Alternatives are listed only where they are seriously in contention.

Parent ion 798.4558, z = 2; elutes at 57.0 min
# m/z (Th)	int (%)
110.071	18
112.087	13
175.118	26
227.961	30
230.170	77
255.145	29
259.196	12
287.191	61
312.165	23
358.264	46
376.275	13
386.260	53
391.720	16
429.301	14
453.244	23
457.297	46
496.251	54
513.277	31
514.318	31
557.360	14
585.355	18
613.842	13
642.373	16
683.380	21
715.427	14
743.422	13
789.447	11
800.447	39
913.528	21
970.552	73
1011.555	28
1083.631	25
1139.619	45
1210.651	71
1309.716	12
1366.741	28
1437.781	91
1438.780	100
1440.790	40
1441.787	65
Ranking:
#1 [TMT6plex]-GVAGAGTGLGLPSGPR: high
Modified residues: a TMT 6/10/11-plex tag on the N-terminus | Precursor mass error: -1.5 ppm | Matched intensity: 68% | Backbone bonds with an ion: 12 of 15 | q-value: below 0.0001 | Observed mass: 1594.897 Da | Order not fixed by the main ion series: P12-P15
Peak identities: {"112.09": "R-NH3 immonium", "175.12": "y1", "230.17": "cleaved tag", "255.15": "y2-NH3", "259.20": "a1", "287.19": "b1", "312.17": "y3-NH3", "358.26": "a2", "386.26": "b2", "429.30": "a3", "457.30": "b3", "496.25": "y5-NH3", "513.28": "y5", "514.32": "b4", "557.36": "a5", "585.36": "b5", "642.37": "b6", "683.38": "y7", "715.43": "a7", "743.42": "b7", "789.45": "precursor-H2O^2+", "800.45": "b8", "913.53": "b9", "970.55": "b10", "1011.56": "y11", "1083.63": "b11", "1139.62": "y13", "1210.65": "y14", "1309.72": "y15"}

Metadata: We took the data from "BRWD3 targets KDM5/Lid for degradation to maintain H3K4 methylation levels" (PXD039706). Species of origin: Drosophila melanogaster. Sample details: material: embryos; time: 18-24 h after egg laying; extract: anti-HA immunoprecipitation; mixed conditions: BRWD3-HA IP and Oregon-R control IP, 3 replicates each. Proteins were digested with trypsin. Acquisition details: instrument Orbitrap Fusion, fragmentation HCD.